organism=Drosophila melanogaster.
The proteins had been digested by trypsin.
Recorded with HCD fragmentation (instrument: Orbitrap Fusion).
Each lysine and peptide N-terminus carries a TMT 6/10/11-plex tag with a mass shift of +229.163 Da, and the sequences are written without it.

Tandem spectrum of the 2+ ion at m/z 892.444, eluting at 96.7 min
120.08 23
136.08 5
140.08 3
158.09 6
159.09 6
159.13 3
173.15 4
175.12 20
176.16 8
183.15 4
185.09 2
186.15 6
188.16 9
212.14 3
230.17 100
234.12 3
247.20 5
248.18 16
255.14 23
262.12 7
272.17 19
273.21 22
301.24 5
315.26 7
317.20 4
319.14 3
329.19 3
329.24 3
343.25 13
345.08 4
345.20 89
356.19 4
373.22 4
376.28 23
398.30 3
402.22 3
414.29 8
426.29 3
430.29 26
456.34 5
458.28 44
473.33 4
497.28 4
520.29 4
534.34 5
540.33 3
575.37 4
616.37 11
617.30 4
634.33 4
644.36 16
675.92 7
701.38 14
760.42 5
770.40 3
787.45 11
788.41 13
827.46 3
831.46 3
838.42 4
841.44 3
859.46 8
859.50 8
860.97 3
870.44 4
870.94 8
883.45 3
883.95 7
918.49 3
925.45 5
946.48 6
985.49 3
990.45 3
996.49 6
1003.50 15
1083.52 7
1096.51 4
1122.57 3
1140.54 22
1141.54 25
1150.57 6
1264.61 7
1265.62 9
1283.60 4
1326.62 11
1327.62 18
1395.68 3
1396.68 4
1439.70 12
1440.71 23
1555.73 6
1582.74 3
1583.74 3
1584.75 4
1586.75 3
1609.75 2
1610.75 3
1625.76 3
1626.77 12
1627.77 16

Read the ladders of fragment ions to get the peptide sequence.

The neutral mass calculated from the precursor m/z 892.444 and charge 2+ is 1782.873 Da.

In the y series, reading runs from the C-terminus and begins at water plus a proton (19.018):
y1 175.12: +156.10 = R
y2 272.17: +97.05 = P
y3 373.22: +101.05 = T
y4 520.29: +147.07 = F
y5 634.33: +114.04 = N
y7 838.42: +204.09 = a gap that may be F + G (this step gives no order)
y8 925.45: +87.03 = S
y9 996.49: +71.04 = A
y10 1083.52: +87.03 = S
y11 1140.54: +57.02 = G
y12 1326.62: +186.08 = W
y13 1439.70: +113.08 = L/I
From the last y ion to the intact peptide (MH+): 344.18 = D with the terminal +229.16

The b ions, taken from the N-terminus, build up from a proton (1.007):
b1 345.20: +344.19 = D with the terminal +229.16
b2 458.28: +113.08 = L/I
b3 644.36: +186.08 = W
b4 701.38: +57.02 = G
b5 788.41: +87.03 = S
b6 859.46: +71.05 = A
b7 946.48: +87.02 = S
b8 1003.50: +57.02 = G
b9 1150.57: +147.07 = F
b10 1264.61: +114.04 = N

Peptide matched to the spectrum: DLWGSASGFNFTPR, computed mass 1782.889 Da. The steps do not tell L from I, so the letters chosen there are not shown by the ladders.

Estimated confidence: strong, 90%
Peak labels: 120.08 (imm. F) | 158.09 (y1-NH3) | 159.09 (imm. W) | 175.12 (y1) | 230.17 (tag ion) | 234.12 (internal-FN-CO) | 255.14 (y2-NH3) | 262.12 (internal-FN) | 272.17 (y2) | 317.20 (a1) | 319.14 (internal-GFN) | 345.20 (b1) | 356.19 (y3-NH3) | 373.22 (y3) | 430.29 (a2) | 458.28 (b2) | 520.29 (y4) | 616.37 (a3) | 617.30 (y5-NH3) | 634.33 (y5) | 644.36 (b3) | 701.38 (b4) | 760.42 (a5) | 770.40 (b5-H2O) | 788.41 (b5) | 831.46 (a6) | 838.42 (y7) | 841.44 (b6-H2O) | 859.46 (b6) | 883.45 (precursor-H2O^2) | 918.49 (a7) | 925.45 (y8) | 946.48 (b7) | 985.49 (b8-H2O) | 996.49 (y9) | 1003.50 (b8) | 1083.52 (y10) | 1122.57 (a9) | 1140.54 (y11) | 1141.54 (y11 13C) | 1150.57 (b9) | 1264.61 (b10) | 1265.62 (b10 13C) | 1326.62 (y12) | 1439.70 (y13)